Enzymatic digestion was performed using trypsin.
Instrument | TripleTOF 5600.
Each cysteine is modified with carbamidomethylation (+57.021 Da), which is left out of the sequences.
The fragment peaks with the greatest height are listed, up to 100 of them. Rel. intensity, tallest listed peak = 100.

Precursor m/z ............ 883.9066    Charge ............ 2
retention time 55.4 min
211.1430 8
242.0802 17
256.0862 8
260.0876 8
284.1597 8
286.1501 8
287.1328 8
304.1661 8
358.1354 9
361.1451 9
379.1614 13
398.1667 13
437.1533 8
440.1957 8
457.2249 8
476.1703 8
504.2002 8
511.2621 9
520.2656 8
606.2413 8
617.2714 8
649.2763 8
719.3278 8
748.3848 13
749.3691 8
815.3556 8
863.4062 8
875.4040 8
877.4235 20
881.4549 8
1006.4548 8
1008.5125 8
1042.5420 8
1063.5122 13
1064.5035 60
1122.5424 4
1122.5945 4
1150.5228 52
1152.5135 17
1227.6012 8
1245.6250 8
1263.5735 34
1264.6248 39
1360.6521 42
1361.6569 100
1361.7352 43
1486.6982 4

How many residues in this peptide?
16 residues.

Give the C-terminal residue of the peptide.
R (arginine).

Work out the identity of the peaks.
y2 (304.1661), y6 (748.3848), y7 (877.4235), y8 (1006.4548), y10 (1150.5228), y12 (1360.6521), b3 (260.0876), b5 (504.2002), y2-H2O (286.1501), y2-NH3 (287.1328), b3-H2O (242.0802), p-NH3++ (875.4040)

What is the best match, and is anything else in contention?
GDSFPLSGEETTLEER - almost certain

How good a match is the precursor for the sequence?
Error in ppm: -1.1 (calculated m/z 883.9076).

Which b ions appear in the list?
b3 and b5.